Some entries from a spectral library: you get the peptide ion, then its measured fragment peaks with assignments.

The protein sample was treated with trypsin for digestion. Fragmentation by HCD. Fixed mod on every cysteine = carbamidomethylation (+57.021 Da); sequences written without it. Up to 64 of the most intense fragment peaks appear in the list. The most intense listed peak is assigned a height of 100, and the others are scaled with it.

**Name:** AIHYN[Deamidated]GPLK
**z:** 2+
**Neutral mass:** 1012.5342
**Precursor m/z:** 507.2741
mass/charge	Intensity %	ion
614.349	100
147.112	41	y1
369.175	38
415.214	36	y7++
336.165	30
414.269	27	y4
811.412	25
157.133	24	a2
246.181	24
692.359	22	y6
681.266	21
337.147	21
468.247	19
318.093	18
529.299	16	y5
749.350	15
322.187	15	b3
203.065	15
234.144	15
753.351	14
381.188	14
497.770	13
926.448	13
683.318	12
752.349	11
597.321	11
831.430	11
175.071	11
829.418	11	y7
696.392	10
991.487	10
440.250	10
301.129	9
657.301	9	b6
354.178	9
157.060	9
867.376	9
417.162	9
473.178	8	int HYN[Deamidated]G
353.191	8
226.081	8
300.129	8
361.207	8
839.372	8
770.445	7
355.195	5
198.087	5
484.235	5
216.134	5
155.081	5
304.176	5	b3-H2O
187.107	5
489.252	5
885.379	5
780.352	5
307.680	5
596.342	4
333.213	4
233.128	4
517.299	4
283.104	4
927.438	4
992.511	4
793.403	4
//
Confidence in the match: 0.95